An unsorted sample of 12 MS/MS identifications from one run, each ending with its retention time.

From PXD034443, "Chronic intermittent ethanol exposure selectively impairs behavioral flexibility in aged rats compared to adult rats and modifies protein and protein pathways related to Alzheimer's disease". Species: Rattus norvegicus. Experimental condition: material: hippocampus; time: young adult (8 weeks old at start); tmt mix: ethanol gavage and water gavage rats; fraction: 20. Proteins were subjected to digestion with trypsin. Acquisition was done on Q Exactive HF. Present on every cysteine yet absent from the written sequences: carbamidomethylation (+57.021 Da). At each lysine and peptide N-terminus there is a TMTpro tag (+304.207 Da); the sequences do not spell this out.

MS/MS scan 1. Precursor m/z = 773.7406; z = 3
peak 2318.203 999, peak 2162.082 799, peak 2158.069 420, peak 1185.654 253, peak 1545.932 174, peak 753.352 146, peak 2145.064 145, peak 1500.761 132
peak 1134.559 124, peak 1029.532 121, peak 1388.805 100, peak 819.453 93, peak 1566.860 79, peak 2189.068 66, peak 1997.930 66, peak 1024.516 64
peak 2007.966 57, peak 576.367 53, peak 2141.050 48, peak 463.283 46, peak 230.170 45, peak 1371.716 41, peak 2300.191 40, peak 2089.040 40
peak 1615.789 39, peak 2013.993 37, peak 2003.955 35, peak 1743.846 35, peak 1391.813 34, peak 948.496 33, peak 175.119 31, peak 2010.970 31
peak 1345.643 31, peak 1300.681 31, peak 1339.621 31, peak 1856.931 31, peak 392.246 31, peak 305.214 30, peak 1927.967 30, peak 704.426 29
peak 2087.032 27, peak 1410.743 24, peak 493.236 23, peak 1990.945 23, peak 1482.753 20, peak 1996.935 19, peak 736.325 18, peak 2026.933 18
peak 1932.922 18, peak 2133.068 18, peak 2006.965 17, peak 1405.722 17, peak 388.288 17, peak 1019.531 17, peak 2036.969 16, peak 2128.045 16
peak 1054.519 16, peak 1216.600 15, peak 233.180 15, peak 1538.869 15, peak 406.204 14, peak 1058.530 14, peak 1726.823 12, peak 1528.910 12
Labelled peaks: {"175.119": "y1", "305.214": "intact tag", "392.246": "b1", "406.204": "y4", "463.283": "b2", "493.236": "y5", "576.367": "b3", "704.426": "b4", "736.325": "y7-NH3", "753.352": "y7", "819.453": "b5", "948.496": "b6", "1019.531": "b7", "1029.532": "b14++", "1134.559": "b8", "1185.654": "y8", "1300.681": "y9", "1371.716": "y10", "1482.753": "y11-H2O", "1500.761": "y11", "1538.869": "a9", "1566.860": "b9", "1615.789": "y12", "1726.823": "y13-NH3", "1743.846": "y13", "1856.931": "y14", "1927.967": "y15"}
Rank 1: SALQDEADKPYSSGSR (99%)
Retention time: 38.5 min

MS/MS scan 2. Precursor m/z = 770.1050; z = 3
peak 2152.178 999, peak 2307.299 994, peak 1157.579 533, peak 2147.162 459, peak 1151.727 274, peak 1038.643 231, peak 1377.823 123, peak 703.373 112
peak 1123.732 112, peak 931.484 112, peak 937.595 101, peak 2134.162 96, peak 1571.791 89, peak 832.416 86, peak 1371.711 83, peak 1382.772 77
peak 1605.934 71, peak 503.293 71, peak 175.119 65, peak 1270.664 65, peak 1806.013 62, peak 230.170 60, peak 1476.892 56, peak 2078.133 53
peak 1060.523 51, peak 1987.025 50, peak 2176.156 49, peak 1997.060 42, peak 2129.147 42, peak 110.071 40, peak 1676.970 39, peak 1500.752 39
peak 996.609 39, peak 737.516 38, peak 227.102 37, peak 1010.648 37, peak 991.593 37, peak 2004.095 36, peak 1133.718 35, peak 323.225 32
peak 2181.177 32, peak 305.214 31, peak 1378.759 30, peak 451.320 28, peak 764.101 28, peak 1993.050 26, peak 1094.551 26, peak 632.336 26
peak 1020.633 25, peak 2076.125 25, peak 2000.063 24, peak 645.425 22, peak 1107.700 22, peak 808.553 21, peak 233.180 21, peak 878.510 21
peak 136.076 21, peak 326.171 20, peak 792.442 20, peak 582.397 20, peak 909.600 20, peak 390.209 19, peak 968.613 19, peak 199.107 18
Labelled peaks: {"175.119": "y1", "199.107": "internal PE-CO", "227.102": "internal PE", "305.214": "intact tag", "326.171": "internal PEV", "390.209": "y3", "503.293": "y4", "632.336": "y5", "703.373": "y6", "737.516": "b1", "764.101": "p-H2O+++", "808.553": "b2", "832.416": "y7", "909.600": "a3", "931.484": "y8", "937.595": "b3", "1010.648": "a4", "1020.633": "b4-H2O", "1038.643": "b4", "1060.523": "y9", "1123.732": "a5", "1133.718": "b5-H2O", "1151.727": "b5", "1157.579": "y10", "1270.664": "y11", "1371.711": "y12", "1377.823": "b7", "1476.892": "b8", "1500.752": "y13", "1571.791": "y14", "1605.934": "b9", "1676.970": "b10", "1806.013": "b11"}
Rank 1: KAETLPEVEAELSQR (99%)
Retention time: 62.6 min

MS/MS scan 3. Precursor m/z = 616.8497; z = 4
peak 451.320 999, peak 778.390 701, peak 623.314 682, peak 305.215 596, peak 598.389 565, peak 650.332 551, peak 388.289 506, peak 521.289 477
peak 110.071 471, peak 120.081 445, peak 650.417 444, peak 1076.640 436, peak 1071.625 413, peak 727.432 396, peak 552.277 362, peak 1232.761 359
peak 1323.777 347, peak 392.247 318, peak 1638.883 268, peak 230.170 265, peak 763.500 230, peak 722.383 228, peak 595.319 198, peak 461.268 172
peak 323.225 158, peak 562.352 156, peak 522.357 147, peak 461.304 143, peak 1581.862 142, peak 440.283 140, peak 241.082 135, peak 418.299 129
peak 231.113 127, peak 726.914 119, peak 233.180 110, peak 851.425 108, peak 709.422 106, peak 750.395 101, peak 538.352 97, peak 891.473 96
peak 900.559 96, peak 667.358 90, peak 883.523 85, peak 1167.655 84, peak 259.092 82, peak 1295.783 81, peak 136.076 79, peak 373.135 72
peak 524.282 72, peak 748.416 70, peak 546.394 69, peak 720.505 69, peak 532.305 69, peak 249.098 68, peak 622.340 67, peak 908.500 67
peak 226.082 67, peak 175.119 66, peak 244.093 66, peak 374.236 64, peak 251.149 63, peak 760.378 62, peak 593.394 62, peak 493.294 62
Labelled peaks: {"120.081": "immonium F", "241.082": "internal EE-H2O", "259.092": "internal EE", "305.215": "intact tag", "392.247": "b1", "451.320": "y1", "493.294": "a2", "521.289": "b2", "546.394": "internal LK", "562.352": "internal KE", "598.389": "y2", "622.340": "a3", "650.332": "b3", "709.422": "y3-H2O", "726.914": "b7++", "727.432": "y3", "748.416": "internal KEEG", "750.395": "a4", "760.378": "b4-H2O", "778.390": "b4", "883.523": "y5", "891.473": "b5", "1295.783": "a6", "1323.777": "b6", "1581.862": "b8", "1638.883": "b9"}
Rank 1: SEEQLKEEGVEFK (99%)
Retention time: 57.6 min

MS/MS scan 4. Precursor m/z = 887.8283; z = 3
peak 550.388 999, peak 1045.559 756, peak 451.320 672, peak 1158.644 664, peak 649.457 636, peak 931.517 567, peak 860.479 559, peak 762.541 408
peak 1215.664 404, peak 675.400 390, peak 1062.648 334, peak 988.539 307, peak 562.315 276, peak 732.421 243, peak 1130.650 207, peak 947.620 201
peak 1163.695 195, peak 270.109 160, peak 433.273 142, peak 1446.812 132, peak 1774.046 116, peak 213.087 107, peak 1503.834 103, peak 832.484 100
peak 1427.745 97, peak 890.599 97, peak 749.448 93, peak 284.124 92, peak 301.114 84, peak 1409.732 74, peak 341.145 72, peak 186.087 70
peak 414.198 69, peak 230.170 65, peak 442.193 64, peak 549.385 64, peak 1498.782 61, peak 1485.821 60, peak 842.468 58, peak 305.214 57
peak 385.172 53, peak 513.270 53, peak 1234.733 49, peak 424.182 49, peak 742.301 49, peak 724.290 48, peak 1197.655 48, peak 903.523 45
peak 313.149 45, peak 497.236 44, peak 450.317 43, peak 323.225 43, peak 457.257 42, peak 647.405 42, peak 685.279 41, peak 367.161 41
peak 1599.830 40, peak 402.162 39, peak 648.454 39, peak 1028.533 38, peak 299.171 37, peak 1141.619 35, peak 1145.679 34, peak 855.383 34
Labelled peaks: {"186.087": "internal GQ", "213.087": "internal PD", "270.109": "internal GPD", "284.124": "internal PDA", "299.171": "internal LGQ", "301.114": "internal DGQ", "305.214": "intact tag", "341.145": "internal GPDA", "385.172": "internal PDAT", "402.162": "internal TDGQ", "414.198": "internal DGQL", "433.273": "b1", "451.320": "y1", "550.388": "y2", "562.315": "b2", "647.405": "a3", "649.457": "y3", "675.400": "b3", "732.421": "b4", "762.541": "y4", "832.484": "a5", "842.468": "b5-H2O", "860.479": "b5", "890.599": "y5", "903.523": "a6", "931.517": "b6", "947.620": "y6", "988.539": "b7", "1028.533": "b8-NH3", "1045.559": "b8", "1062.648": "y7", "1130.650": "a9", "1141.619": "b9-NH3", "1145.679": "y8-H2O", "1158.644": "b9", "1163.695": "y8", "1197.655": "b10-H2O", "1215.664": "b10", "1234.733": "y9", "1409.732": "b12-H2O", "1427.745": "b12", "1446.812": "y11", "1485.821": "y12-H2O", "1498.782": "b13", "1503.834": "y12", "1599.830": "b14"}
Rank 1: QELGQAGGLGPDATDGQLVVK (99%)
Retention time: 73.1 min

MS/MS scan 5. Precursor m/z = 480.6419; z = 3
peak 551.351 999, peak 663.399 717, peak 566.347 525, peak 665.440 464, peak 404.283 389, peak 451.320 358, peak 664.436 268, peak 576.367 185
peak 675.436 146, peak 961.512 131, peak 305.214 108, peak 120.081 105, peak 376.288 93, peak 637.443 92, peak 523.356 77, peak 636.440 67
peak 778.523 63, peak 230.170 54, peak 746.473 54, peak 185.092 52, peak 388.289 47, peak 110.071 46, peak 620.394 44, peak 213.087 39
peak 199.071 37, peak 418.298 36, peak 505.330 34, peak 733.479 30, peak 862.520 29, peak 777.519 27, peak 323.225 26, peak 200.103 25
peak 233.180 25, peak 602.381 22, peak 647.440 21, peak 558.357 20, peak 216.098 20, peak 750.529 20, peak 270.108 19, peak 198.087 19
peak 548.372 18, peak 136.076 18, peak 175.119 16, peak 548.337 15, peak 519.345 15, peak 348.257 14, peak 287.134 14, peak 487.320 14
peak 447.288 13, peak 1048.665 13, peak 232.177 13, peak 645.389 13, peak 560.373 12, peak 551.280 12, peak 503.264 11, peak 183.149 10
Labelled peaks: {"120.081": "immonium F", "185.092": "internal PD-CO", "213.087": "internal PD", "305.214": "intact tag", "376.288": "a1", "404.283": "b1", "451.320": "y1", "523.356": "a2", "548.337": "y2-H2O", "551.351": "b2", "566.347": "y2", "636.440": "a3", "645.389": "y3-H2O", "663.399": "y3", "664.436": "b3", "777.519": "b4"}
Rank 1: VFLLPDK (99%)
Retention time: 81.5 min

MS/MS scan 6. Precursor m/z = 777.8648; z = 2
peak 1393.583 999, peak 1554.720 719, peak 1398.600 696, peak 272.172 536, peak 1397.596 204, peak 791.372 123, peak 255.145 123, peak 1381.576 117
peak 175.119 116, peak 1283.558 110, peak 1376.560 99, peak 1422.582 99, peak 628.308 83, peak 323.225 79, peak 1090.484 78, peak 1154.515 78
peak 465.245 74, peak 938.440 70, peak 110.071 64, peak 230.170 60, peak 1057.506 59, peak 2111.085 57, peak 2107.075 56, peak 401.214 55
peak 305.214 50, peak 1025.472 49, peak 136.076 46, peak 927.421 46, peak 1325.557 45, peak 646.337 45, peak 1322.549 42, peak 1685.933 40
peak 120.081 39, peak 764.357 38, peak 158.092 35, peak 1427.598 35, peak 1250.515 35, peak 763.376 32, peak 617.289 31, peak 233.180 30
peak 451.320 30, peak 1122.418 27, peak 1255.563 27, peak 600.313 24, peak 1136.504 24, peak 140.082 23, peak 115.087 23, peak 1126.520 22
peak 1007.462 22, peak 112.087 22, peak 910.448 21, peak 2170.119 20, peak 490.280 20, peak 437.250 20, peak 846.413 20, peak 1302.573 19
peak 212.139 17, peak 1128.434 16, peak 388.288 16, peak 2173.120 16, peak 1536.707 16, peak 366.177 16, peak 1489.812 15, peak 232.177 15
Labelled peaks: {"112.087": "immonium R-NH3", "120.081": "immonium F", "136.076": "immonium Y", "158.092": "y1-NH3", "175.119": "y1", "255.145": "y2-NH3", "272.172": "y2", "305.214": "intact tag", "401.214": "y3", "437.250": "a1", "465.245": "b1", "600.313": "a2", "617.289": "y5", "628.308": "b2", "763.376": "a3", "764.357": "y6", "791.372": "b3", "910.448": "a4", "927.421": "y7", "938.440": "b4", "1007.462": "b5-H2O", "1025.472": "b5", "1090.484": "y8", "1126.520": "a6", "1136.504": "b6-H2O", "1154.515": "b6", "1255.563": "a7", "1283.558": "b7", "1554.720": "p"}
Rank 1: CYYFSEEPR (99%)
Retention time: 50.6 min

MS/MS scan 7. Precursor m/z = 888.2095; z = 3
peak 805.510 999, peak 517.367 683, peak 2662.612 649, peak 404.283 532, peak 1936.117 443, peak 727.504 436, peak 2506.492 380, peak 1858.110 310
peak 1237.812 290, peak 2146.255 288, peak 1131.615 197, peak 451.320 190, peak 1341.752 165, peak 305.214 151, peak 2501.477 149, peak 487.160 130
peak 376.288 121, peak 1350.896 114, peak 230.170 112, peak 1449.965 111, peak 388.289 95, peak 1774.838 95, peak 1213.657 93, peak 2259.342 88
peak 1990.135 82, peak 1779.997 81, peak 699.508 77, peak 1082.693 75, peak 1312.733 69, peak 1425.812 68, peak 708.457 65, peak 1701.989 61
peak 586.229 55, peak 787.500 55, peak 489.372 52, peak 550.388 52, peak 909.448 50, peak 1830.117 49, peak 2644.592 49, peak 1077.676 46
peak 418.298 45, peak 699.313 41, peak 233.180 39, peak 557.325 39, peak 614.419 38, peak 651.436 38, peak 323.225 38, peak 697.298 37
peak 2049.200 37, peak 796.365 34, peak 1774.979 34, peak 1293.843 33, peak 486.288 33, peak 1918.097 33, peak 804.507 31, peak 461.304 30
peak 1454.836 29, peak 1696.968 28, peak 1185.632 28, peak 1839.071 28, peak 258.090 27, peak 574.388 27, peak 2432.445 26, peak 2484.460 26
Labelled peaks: {"258.090": "internal PC", "305.214": "intact tag", "376.288": "a1", "404.283": "b1", "451.320": "y1", "487.160": "internal PCND", "489.372": "a2", "517.367": "b2", "550.388": "y2", "586.229": "internal PCNDV", "614.419": "b3", "651.436": "y3", "697.298": "internal PLPCND", "699.313": "internal PCNDVI", "699.508": "a4", "708.457": "y4", "727.504": "b4", "787.500": "y5-H2O", "805.510": "y5", "1213.657": "b8", "1237.812": "y6", "1312.733": "b9", "1350.896": "y7", "1425.812": "b10", "1449.965": "y8", "1830.117": "a11", "1839.071": "y11", "1858.110": "b11", "1918.097": "y12-H2O", "1936.117": "y12", "2049.200": "y13", "2146.255": "y14", "2259.342": "y15", "2662.612": "p"}
Rank 1: VIPLPCNDVIKPGTVK (99%)
Retention time: 76.2 min

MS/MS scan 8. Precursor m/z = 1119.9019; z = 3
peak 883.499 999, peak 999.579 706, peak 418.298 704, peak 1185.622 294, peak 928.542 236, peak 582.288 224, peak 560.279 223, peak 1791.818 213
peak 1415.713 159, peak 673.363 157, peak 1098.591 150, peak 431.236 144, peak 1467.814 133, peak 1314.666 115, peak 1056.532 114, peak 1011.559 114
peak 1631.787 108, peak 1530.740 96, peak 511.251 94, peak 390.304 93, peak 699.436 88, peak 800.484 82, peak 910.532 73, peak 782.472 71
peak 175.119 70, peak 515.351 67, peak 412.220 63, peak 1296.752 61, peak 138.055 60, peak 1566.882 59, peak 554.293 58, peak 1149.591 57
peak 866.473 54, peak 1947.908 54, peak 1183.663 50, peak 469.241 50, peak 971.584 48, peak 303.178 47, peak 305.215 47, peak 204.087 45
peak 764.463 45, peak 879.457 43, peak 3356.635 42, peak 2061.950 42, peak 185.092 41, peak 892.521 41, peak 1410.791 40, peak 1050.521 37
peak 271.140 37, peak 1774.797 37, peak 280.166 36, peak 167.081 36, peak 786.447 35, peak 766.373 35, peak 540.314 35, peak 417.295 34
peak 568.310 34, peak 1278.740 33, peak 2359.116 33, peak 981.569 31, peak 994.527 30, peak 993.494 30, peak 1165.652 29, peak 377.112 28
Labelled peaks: {"167.081": "internal PS-H2O", "175.119": "y1", "185.092": "internal PS", "271.140": "internal NGV", "303.178": "y2", "305.215": "intact tag", "377.112": "internal CTD", "390.304": "a1", "412.220": "internal PSIN", "418.298": "b1", "431.236": "y3", "469.241": "internal PSING", "511.251": "internal PPSTQ", "515.351": "b2", "560.279": "y4", "568.310": "internal PSINGV", "582.288": "internal PPSTQA", "673.363": "y5", "699.436": "b4", "782.472": "b5-H2O", "786.447": "y6", "800.484": "b5", "866.473": "y7-NH3", "883.499": "y7", "910.532": "b6-H2O", "928.542": "b6", "971.584": "a7", "981.569": "b7-H2O", "994.527": "y8-NH3", "999.579": "b7", "1011.559": "y8", "1098.591": "y9", "1165.652": "b9-H2O", "1183.663": "b9", "1185.622": "y10", "1278.740": "b10-H2O", "1296.752": "b10", "1314.666": "y11", "1410.791": "b11", "1415.713": "y12", "1467.814": "b12", "1530.740": "y13", "1566.882": "b13", "1631.787": "y14", "1774.797": "y15-NH3", "1791.818": "y15", "1947.908": "y17", "2061.950": "y18", "2359.116": "y21"}
Rank 1: LPPSTQAPSINGVCTDTESSQPLLEQQR (99%)
Retention time: 74.0 min

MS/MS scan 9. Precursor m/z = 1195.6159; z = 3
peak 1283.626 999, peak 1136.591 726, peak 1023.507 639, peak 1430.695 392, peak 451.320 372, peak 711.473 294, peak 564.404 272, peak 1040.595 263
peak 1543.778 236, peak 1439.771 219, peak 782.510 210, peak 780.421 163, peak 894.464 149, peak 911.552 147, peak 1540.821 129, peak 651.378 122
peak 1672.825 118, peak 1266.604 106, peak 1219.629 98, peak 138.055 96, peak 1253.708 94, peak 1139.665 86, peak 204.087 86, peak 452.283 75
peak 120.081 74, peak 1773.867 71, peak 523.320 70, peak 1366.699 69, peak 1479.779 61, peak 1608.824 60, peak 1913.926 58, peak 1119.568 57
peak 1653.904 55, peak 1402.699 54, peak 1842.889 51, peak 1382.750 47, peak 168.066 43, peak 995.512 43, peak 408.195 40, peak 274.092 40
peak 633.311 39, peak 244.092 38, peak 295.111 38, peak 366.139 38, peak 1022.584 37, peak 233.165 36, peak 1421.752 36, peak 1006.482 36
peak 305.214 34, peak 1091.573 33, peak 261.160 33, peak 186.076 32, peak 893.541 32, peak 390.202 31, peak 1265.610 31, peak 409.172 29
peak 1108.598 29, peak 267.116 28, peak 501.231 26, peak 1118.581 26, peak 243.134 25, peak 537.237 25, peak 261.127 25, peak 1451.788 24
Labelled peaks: {"120.081": "immonium F", "233.165": "internal FL-CO", "243.134": "internal EL", "244.092": "internal EN", "261.127": "internal LM[+15.9949]", "261.160": "internal FL", "267.116": "internal M[+15.9949]F-CO", "295.111": "internal M[+15.9949]F", "305.214": "intact tag", "390.202": "internal FLE", "408.195": "internal LM[+15.9949]F", "451.320": "y1", "452.283": "b1", "523.320": "b2", "537.237": "internal ELM[+15.9949]F", "564.404": "y2", "651.378": "b3", "711.473": "y3", "780.421": "b4", "782.510": "y4", "893.541": "y5-H2O", "894.464": "b5", "911.552": "y5", "995.512": "a6", "1006.482": "b6-NH3", "1022.584": "y6-H2O", "1023.507": "b6", "1040.595": "y6", "1108.598": "a7", "1118.581": "b7-H2O", "1119.568": "b7-NH3", "1136.591": "b7", "1139.665": "y7", "1219.629": "b8-CH4SO", "1253.708": "y8", "1265.610": "b8-H2O", "1266.604": "b8-NH3", "1283.626": "b8", "1366.699": "b9-CH4SO", "1382.750": "y9", "1402.699": "a9", "1421.752": "y10-H2O", "1430.695": "b9", "1439.771": "y10", "1479.779": "b10-CH4SO", "1540.821": "y11", "1543.778": "b10", "1608.824": "b11-CH4SO", "1653.904": "y12", "1672.825": "b11", "1773.867": "b12", "1842.889": "b13-H2O", "1913.926": "b14-H2O"}
Rank 1: FAQENELM[+15.9949]FLETSALTGENVEEAFLK (99%)
Retention time: 104.5 min

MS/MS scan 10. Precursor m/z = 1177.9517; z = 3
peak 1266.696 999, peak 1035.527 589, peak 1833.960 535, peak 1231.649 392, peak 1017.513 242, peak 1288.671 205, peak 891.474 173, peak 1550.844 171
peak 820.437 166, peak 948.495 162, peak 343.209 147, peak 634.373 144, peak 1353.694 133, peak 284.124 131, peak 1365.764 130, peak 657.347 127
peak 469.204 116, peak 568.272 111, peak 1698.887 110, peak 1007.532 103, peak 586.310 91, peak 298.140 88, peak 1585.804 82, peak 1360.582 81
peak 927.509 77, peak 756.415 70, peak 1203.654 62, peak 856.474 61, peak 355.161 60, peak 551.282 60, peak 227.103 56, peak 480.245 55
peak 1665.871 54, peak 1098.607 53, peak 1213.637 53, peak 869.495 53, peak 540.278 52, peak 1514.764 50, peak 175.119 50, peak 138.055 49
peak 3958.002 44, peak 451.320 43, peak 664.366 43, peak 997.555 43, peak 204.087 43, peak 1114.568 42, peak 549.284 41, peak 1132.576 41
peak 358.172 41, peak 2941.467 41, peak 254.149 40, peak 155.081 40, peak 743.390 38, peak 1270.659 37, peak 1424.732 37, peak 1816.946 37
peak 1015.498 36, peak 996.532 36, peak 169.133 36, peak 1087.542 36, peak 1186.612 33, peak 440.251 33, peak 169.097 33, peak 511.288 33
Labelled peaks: {"155.081": "internal GP", "169.097": "internal PA", "175.119": "y1", "227.103": "internal PE", "254.149": "internal PVG", "284.124": "internal GPE", "298.140": "internal PEA", "343.209": "y3", "355.161": "internal GPEA", "469.204": "internal PADGQ", "480.245": "internal PVGPE", "511.288": "internal PATQL", "551.282": "internal PVGPEA", "568.272": "internal PADGQV", "586.310": "y5", "634.373": "b3", "657.347": "y6", "756.415": "y7", "820.437": "b5", "869.495": "y8", "891.474": "b6", "948.495": "b7", "997.555": "y9", "1007.532": "a8", "1017.513": "b8-H2O", "1035.527": "b8", "1098.607": "y10", "1114.568": "b9-H2O", "1132.576": "b9", "1203.654": "a10", "1213.637": "b10-H2O", "1231.649": "b10", "1266.696": "y12", "1270.659": "b11-H2O", "1288.671": "b11", "1365.764": "y13", "1514.764": "b13", "1550.844": "y15", "1585.804": "b14", "1665.871": "y16", "1698.887": "b15", "1816.946": "y18-NH3", "1833.960": "y18"}
Rank 1: TLDGEAGSPVGPEALPADGQVPATQLVAGWPAR (99%)
Retention time: 92.5 min

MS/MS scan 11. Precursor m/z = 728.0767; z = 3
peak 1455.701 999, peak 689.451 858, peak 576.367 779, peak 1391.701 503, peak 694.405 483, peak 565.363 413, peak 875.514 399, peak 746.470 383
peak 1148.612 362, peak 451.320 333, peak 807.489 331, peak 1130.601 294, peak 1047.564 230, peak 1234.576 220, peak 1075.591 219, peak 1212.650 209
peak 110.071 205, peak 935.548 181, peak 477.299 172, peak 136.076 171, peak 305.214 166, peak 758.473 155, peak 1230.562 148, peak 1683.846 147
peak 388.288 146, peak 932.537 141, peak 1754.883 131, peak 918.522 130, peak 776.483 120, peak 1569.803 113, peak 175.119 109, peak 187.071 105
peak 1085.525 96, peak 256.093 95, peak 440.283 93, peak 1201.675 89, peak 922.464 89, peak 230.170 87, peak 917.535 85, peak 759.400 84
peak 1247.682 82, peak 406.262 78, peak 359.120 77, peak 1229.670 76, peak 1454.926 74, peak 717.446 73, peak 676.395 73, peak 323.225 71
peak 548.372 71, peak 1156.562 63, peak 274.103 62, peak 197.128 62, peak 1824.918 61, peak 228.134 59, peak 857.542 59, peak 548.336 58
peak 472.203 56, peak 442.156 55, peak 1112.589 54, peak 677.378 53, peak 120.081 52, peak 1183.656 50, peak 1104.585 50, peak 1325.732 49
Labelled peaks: {"187.071": "internal GE", "228.134": "internal VQ", "256.093": "internal GDT-H2O", "274.103": "internal GDT", "305.214": "intact tag", "359.120": "internal GEGD", "406.262": "b1", "451.320": "y1", "477.299": "b2", "548.336": "y2-NH3", "548.372": "a3", "565.363": "y2", "576.367": "b3", "676.395": "y3-H2O", "677.378": "y3-NH3", "689.451": "b4", "694.405": "y3", "746.470": "b5", "807.489": "y4", "875.514": "b6", "917.535": "y5-H2O", "918.522": "y5-NH3", "932.537": "b7", "935.548": "y5", "1047.564": "b8", "1130.601": "b9-H2O", "1148.612": "b9", "1229.670": "b10-H2O", "1247.682": "b10"}
Rank 1: TAVLGEGDTVQLENK (99%)
Retention time: 66.0 min

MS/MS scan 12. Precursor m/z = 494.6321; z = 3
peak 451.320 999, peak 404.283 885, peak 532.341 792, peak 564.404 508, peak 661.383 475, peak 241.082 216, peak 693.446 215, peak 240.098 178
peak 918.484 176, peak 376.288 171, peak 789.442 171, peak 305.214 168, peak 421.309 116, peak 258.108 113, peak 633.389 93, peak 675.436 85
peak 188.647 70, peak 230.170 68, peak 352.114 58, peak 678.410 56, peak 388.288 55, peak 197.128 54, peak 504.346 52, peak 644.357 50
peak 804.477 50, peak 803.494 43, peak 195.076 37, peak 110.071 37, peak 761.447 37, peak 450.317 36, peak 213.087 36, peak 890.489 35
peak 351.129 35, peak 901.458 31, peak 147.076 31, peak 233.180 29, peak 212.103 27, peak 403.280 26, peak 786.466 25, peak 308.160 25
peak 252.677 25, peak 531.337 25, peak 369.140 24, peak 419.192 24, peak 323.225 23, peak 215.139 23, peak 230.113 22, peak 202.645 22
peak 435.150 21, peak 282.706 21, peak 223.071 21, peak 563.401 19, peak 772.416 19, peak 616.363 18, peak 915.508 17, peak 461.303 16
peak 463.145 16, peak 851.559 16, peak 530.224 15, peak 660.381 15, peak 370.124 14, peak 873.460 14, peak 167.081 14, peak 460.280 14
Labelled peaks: {"230.113": "internal QE-CO", "240.098": "internal QE-H2O", "258.108": "internal QE", "282.706": "y2++", "305.214": "intact tag", "376.288": "a1", "404.283": "b1", "451.320": "y1", "504.346": "a2", "532.341": "b2", "564.404": "y2", "633.389": "a3", "644.357": "b3-NH3", "661.383": "b3", "675.436": "y3-H2O", "693.446": "y3", "761.447": "a4", "772.416": "b4-NH3", "789.442": "b4", "803.494": "y4-H2O", "804.477": "y4-NH3", "890.489": "a5", "901.458": "b5-NH3", "918.484": "b5"}
Rank 1: VQEQELK (99%)
Retention time: 42.8 min